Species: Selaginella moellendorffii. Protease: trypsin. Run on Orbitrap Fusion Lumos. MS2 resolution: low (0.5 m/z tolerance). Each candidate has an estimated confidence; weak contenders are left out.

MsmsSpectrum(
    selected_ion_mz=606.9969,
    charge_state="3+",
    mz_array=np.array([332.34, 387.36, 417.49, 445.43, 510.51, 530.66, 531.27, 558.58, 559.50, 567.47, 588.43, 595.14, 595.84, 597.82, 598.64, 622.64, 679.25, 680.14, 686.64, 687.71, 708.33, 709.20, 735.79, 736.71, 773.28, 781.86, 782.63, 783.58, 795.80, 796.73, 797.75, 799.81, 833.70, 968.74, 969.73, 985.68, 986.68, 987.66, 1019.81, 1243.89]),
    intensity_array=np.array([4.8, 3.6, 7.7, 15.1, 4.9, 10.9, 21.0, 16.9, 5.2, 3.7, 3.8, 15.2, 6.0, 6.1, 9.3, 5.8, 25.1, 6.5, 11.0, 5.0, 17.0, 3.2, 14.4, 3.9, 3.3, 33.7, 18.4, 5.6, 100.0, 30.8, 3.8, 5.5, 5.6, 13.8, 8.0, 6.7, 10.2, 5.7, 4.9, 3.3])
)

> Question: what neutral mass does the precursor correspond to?
Multiplying (m/z − 1.00728) by 3 gives a neutral mass of 1817.969 Da.

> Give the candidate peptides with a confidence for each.
EQFGKPIGEFQLIQGK
Match probability: 0.99

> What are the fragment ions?
y3 at 332.34 | b3-H2O at 387.36 | y7^2 at 417.49 | y4 at 445.43 | y9^2 at 510.51 | y5 at 558.58 | y5 13C at 559.50 | b11-H2O^2 at 622.64 | b12-H2O^2 at 679.25 | y6 at 686.64 | y6 13C at 687.71 | y13^2 at 708.33 | b13-H2O^2 at 735.79 | y14^2 at 781.86 | y7 at 833.70 | b9-H2O at 968.74 | b9-H2O 13C at 969.73 | b9 at 986.68 | b9 13C at 987.66 | y9 at 1019.81

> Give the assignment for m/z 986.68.
Peak m/z 986.68 -> b9: the first 9 residues (EQFGKPIGE), charge 1+.